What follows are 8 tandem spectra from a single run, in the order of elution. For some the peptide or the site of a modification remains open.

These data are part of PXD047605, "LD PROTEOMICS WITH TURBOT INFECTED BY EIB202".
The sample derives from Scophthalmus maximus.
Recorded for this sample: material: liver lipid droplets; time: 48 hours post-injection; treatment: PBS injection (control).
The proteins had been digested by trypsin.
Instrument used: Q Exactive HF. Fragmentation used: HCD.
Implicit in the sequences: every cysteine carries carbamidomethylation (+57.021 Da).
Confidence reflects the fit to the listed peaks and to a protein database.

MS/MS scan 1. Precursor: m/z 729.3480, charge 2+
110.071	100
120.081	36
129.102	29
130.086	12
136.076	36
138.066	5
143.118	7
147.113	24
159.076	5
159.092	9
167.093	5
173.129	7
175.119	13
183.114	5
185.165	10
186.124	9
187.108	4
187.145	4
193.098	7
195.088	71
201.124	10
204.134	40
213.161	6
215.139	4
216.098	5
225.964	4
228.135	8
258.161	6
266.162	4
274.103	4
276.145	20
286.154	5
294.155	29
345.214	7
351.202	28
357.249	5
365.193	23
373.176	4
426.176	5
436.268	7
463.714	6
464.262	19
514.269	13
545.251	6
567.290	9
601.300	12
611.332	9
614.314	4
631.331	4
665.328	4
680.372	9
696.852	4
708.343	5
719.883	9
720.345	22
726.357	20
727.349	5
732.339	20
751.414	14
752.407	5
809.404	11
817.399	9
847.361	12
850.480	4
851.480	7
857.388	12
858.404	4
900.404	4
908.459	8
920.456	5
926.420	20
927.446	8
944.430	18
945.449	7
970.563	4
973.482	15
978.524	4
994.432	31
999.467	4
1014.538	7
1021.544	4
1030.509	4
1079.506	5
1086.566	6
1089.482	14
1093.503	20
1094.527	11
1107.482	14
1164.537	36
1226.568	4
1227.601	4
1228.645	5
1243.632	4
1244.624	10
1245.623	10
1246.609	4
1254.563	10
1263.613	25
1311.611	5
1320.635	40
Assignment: HGVAVFDMSYFGK 99%
Intensity explained: 70%
Measured neutral mass: 1456.681 Da
Identified fragments: y1 at 147.113 | y2 at 204.134 | y3 at 351.202 | y4 at 514.269 | y5 at 601.300 | y6 at 732.339 | y7 at 847.361 | y8 at 994.432 | y9 at 1093.503 | y10 at 1164.537 | y11 at 1263.613 | y12 at 1320.635 | b2 at 195.088 | b3 at 294.155 | b4 at 365.193 | b5 at 464.262 | b6 at 611.332 | b7 at 726.357 | b8 at 857.388 | b9 at 944.430 | b10 at 1107.482 | b11 at 1254.563 | y1-H2O at 129.102 | y1-NH3 at 130.086 | y2-H2O at 186.124 | y2-NH3 at 187.108 | b3-H2O at 276.145 | b7-H2O at 708.343 | b9-H2O at 926.420 | b9-H2O++ at 463.714 | b10-H2O at 1089.482 | b10-H2O++ at 545.251 | a2 at 167.093 | a3 at 266.162 | a5 at 436.268 | a10 at 1079.506 | a11 at 1226.568 | precursor-H2O++ at 720.345 | internal GVA at 228.135 | imm H at 110.071 | imm F at 120.081 | imm Y at 136.076

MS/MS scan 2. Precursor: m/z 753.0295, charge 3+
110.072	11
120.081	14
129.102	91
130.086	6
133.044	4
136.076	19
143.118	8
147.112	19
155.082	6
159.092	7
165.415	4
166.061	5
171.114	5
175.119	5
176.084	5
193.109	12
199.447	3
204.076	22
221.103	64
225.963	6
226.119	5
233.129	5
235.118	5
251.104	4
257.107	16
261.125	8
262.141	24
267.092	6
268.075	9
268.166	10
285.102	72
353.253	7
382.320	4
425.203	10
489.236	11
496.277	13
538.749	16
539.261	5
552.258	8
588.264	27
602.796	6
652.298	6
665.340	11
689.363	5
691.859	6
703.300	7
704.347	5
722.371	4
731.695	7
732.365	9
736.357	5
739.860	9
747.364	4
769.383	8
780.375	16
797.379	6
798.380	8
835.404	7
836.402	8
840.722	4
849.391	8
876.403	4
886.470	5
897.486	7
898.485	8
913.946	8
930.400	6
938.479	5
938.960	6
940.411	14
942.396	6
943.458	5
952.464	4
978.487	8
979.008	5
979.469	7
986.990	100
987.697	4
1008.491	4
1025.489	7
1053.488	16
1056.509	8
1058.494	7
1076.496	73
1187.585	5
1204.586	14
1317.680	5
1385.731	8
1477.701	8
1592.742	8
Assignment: M[Oxidation]HPGLIDCIKPYLDYYDK 99%
Intensity explained: 74%
Measured neutral mass: 2256.067 Da
Identified fragments: y1 at 147.112 | y2 at 262.141 | y3 at 425.203 | y4 at 588.264 | y5 at 703.300 | y8 at 1076.496 | y8++ at 538.749 | y9 at 1204.586 | y9++ at 602.796 | y10 at 1317.680 | y11 at 1477.701 | y12 at 1592.742 | y15++ at 938.479 | y16++ at 986.990 | b2 at 285.102 | b5 at 552.258 | b6 at 665.340 | b7 at 780.375 | b8 at 940.411 | b9 at 1053.488 | b14++ at 835.404 | y1-H2O at 129.102 | y1-NH3 at 130.086 | y6-H2O at 798.380 | y8-H2O at 1058.494 | y9-NH3 at 1187.585 | y16-NH3++ at 978.487 | b2-CH4SO at 221.103 | b2-H2O at 267.092 | b8-CH4SO at 876.403 | b13-NH3++ at 769.383 | a2 at 257.107 | a9 at 1025.489 | precursor-CH4SO+++ at 731.695 | precursor-NH3+++ at 747.364 | internal GL-CO at 143.118 | internal PG at 155.082 | internal GL at 171.114 | internal PY-CO at 233.129 | internal HP at 235.118 | internal PY at 261.125 | internal PGL at 268.166 | internal PYLD at 489.236 | internal PGLID at 496.277 | internal PYLDY at 652.298 | imm H at 110.072 | imm C(cam) at 133.044 | imm Y at 136.076

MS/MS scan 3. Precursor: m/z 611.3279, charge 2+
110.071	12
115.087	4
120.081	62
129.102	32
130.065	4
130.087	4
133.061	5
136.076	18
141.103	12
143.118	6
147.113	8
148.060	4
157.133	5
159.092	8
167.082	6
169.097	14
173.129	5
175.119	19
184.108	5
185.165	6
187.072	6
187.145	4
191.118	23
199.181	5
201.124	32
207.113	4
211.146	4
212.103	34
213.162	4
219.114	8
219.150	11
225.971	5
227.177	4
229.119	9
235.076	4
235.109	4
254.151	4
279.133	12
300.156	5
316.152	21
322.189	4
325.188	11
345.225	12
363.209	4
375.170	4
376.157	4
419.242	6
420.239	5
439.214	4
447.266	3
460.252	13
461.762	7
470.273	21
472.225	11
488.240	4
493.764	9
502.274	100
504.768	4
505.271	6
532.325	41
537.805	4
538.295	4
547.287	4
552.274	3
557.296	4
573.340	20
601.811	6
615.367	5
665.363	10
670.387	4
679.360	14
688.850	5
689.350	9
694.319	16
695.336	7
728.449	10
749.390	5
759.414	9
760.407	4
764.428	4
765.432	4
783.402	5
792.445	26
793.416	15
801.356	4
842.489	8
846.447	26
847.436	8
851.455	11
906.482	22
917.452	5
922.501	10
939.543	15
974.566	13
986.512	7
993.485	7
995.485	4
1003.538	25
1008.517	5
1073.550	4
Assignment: FAPNLM[Oxidation]PLFR 99%
Intensity explained: 41%
Measured neutral mass: 1220.641 Da
Identified fragments: y1 at 175.119 | y2 at 322.189 | y4 at 532.325 | y5 at 679.360 | y6 at 792.445 | y7 at 906.482 | y8 at 1003.538 | y8++ at 502.274 | b2 at 219.114 | y5-CH4SO at 615.367 | y6-CH4SO at 728.449 | y7-CH4SO at 842.489 | y8-CH4SO at 939.543 | y8-NH3 at 986.512 | y8-CH4SO++ at 470.273 | y8-NH3++ at 493.764 | a2 at 191.118 | internal PNL at 325.188 | internal NLM[Oxidation] at 375.170 | internal PNLM[Oxidation] at 472.225 | imm F at 120.081

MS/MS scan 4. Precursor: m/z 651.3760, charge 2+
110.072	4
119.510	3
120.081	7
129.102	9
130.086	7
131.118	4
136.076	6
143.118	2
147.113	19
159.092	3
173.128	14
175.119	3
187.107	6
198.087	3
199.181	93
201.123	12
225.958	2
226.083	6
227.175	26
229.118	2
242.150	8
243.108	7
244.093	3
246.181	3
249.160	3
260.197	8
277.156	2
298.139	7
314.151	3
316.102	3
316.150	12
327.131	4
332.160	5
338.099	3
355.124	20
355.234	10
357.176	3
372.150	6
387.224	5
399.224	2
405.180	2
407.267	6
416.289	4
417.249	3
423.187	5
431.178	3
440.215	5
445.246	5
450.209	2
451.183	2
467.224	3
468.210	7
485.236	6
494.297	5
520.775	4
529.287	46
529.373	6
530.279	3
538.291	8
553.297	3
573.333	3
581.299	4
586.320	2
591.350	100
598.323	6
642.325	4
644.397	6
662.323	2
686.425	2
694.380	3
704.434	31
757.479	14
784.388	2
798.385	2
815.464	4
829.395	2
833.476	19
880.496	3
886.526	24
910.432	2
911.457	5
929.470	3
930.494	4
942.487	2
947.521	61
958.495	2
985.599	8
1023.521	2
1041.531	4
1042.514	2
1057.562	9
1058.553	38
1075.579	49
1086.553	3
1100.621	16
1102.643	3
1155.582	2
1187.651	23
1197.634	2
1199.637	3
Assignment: LIQNELPSFLK 99%
Intensity explained: 66%
Measured neutral mass: 1300.737 Da
Identified fragments: y1 at 147.113 | y2 at 260.197 | y3 at 407.267 | y4 at 494.297 | y5 at 591.350 | y6 at 704.434 | y7 at 833.476 | y8 at 947.521 | y9 at 1075.579 | y9++ at 538.291 | b2 at 227.175 | b3 at 355.234 | b5 at 598.323 | y1-H2O at 129.102 | y1-NH3 at 130.086 | y6-H2O at 686.425 | y7-H2O at 815.464 | y8-NH3 at 930.494 | y9-H2O at 1057.562 | y9-NH3 at 1058.553 | y9-H2O++ at 529.287 | y10-NH3++ at 586.320 | b6-NH3 at 694.380 | a2 at 199.181 | internal NE-H2O at 226.083 | internal IQ at 242.150 | internal QN at 243.108 | internal NE at 244.093 | internal PSF-H2O at 314.151 | internal PSF at 332.160 | internal NEL at 357.176 | internal QNE at 372.150 | internal LPSF at 445.246 | internal IQNE at 485.236 | imm F at 120.081
Probably co-isolated: ISDVELDLGLVK (2+), giving b2 at 201.123 | y2 at 246.181 | b3 at 316.150 | y4 at 416.289 | y5 at 529.373 | y6 at 644.397 | y7 at 757.479 | y8 at 886.526 | y9 at 985.599 | y10 at 1100.621 | y11 at 1187.651

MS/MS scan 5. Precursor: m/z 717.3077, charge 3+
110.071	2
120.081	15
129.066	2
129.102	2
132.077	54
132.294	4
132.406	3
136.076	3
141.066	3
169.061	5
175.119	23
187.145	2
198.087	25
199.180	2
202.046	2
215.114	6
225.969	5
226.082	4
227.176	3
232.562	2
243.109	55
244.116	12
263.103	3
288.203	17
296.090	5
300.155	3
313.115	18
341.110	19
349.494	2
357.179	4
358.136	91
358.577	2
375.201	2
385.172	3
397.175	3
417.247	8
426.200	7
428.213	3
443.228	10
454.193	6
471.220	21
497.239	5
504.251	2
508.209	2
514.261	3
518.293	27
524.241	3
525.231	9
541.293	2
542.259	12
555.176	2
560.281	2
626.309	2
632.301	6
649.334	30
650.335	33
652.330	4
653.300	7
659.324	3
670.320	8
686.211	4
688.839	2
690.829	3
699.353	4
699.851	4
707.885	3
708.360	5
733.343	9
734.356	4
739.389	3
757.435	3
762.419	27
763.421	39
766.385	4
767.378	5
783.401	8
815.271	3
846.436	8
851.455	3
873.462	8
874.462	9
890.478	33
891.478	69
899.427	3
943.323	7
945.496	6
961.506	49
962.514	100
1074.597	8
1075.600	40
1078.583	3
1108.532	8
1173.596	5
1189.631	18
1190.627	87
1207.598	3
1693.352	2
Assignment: YM[Oxidation]EDMEQVFDLTQEAER 80%; alternatively YMEDM[Oxidation]EQVFDLTQEAER 10%
Measured neutral mass: 2148.901 Da
Identified fragments, assuming the first: y1 at 175.119 | y3 at 375.201 | y4 at 504.251 | y5 at 632.301 | y6 at 733.343 | y7 at 846.436 | y9 at 1108.532 | y10 at 1207.598 | b4 at 555.176 | b5 at 686.211 | b6 at 815.271 | b7 at 943.323 | y4-NH3++ at 244.116 | y11-H2O++ at 659.324 | imm F at 120.081 | imm Y at 136.076

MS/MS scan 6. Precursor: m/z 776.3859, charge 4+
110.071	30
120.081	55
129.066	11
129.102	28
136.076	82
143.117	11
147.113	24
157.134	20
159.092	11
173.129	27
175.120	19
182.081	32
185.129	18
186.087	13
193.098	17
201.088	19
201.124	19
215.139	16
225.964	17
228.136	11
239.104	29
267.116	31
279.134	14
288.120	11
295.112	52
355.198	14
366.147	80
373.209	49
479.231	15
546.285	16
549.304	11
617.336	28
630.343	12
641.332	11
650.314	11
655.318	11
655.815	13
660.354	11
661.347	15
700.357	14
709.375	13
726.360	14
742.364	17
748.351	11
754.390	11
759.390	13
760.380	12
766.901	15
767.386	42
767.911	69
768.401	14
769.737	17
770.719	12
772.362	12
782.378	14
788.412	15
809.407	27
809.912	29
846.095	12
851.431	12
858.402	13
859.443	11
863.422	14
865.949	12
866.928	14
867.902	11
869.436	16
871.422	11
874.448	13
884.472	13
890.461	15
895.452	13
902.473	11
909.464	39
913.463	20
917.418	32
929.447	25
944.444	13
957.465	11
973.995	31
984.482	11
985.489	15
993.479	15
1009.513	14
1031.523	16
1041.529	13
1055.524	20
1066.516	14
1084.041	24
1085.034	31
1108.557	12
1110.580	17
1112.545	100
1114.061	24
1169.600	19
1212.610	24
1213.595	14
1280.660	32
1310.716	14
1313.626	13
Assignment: M[Oxidation]FAIAESLGGYESLAEHPAIMTHASVPEK 90%
Intensity explained: 43%
Measured neutral mass: 3101.514 Da
Identified fragments: y1 at 147.113 | y3 at 373.209 | y6 at 630.343 | y12 at 1280.660 | y13++ at 709.375 | y15++ at 809.407 | y16++ at 865.949 | y17++ at 909.464 | y18++ at 973.995 | y19++ at 1055.524 | y20++ at 1084.041 | y21++ at 1112.545 | y23++ at 1212.610 | b2 at 295.112 | b3 at 366.147 | b4 at 479.231 | b10 at 993.479 | y1-H2O at 129.102 | y3-H2O at 355.198 | y8-NH3 at 851.431 | y13-H2O++ at 700.357 | a2 at 267.116 | precursor-CH4SO++++ at 760.380 | internal LGG at 228.136 | internal AES at 288.120 | imm H at 110.071 | imm F at 120.081 | imm Y at 136.076 | y15++ M+1 at 809.912

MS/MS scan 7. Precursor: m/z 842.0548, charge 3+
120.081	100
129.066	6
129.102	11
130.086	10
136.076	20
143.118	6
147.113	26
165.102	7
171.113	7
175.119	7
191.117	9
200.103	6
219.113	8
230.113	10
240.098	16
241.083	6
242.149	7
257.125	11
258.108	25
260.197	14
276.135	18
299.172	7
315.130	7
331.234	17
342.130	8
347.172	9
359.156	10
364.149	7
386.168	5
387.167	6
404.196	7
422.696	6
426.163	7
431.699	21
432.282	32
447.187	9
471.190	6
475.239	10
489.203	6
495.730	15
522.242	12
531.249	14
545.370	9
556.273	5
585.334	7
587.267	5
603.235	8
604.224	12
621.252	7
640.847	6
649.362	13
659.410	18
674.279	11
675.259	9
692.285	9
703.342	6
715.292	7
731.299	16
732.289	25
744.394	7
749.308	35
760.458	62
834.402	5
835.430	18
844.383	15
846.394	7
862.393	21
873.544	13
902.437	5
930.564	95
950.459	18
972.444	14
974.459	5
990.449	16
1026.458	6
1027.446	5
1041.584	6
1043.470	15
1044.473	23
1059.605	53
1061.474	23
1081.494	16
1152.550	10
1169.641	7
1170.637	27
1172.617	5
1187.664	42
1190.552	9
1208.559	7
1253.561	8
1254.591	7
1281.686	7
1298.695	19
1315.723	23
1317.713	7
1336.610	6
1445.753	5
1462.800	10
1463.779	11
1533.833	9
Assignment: [Gln->pyro-Glu]-QAYTGNNPSQVQTAMDGFEDVIR 90%
Intensity explained: 16%
Measured neutral mass: 2523.143 Da
Identified fragments: y1 at 175.119 | y7 at 835.430 | y8 at 950.459 | y9 at 1081.494 | y10 at 1152.550 | y11 at 1253.561 | b4 at 447.187 | b7 at 732.289 | imm F at 120.081 | imm Y at 136.076

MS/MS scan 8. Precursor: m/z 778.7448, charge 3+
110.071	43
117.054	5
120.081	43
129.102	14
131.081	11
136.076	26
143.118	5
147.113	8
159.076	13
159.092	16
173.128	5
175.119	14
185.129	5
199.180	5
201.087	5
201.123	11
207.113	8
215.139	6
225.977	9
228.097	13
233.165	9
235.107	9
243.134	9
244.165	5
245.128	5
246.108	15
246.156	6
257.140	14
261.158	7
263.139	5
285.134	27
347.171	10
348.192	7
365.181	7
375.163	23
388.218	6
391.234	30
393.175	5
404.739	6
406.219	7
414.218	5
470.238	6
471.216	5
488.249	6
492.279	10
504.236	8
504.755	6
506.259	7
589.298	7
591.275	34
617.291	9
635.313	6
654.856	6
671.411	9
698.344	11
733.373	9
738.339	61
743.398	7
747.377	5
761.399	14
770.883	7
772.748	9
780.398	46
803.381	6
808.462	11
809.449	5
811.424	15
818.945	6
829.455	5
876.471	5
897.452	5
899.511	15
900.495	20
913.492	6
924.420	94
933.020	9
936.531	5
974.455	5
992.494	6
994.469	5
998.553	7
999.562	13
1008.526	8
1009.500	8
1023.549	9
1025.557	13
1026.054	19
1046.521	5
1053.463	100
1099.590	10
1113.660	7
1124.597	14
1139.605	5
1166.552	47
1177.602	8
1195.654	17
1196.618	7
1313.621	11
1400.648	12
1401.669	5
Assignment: HFWNLIQSLATSQHGLLSGPK 90%
Intensity explained: 28%
Measured neutral mass: 2333.213 Da
Identified fragments: y1 at 147.113 | y2 at 244.165 | y4 at 388.218 | y7 at 671.411 | y8 at 808.462 | y8++ at 404.739 | y9 at 936.531 | y10 at 1023.549 | y11 at 1124.597 | y12 at 1195.654 | y13++ at 654.856 | y16++ at 818.945 | y19++ at 1025.557 | b2 at 285.134 | b3 at 471.216 | b5 at 698.344 | b6 at 811.424 | b6++ at 406.219 | b7++ at 470.238 | b9 at 1139.605 | y1-H2O at 129.102 | b8-NH3 at 1009.500 | b8-H2O++ at 504.755 | b18-H2O++ at 1008.526 | a2 at 257.140 | precursor-H2O+++ at 772.748 | imm H at 110.071 | imm F at 120.081 | imm W at 159.092 | y19++ M+1 at 1026.054